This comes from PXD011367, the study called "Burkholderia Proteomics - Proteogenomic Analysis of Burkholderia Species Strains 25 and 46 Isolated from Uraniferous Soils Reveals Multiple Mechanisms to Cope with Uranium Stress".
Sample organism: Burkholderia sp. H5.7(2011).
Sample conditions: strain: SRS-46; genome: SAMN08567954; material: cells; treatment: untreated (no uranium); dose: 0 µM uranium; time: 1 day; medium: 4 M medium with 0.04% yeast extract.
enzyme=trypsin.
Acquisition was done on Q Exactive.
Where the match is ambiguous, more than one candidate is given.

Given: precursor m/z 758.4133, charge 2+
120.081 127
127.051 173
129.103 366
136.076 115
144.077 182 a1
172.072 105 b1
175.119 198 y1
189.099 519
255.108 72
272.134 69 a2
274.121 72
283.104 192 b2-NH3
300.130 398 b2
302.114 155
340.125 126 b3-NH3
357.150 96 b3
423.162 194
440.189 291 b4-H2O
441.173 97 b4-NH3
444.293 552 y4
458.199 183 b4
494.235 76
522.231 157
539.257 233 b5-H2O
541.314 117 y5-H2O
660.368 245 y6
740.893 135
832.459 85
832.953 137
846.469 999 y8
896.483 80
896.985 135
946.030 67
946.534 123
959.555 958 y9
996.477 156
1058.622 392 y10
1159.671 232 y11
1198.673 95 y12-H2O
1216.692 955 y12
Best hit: (+57.02)-NQGTVISVTDGIVR - 70%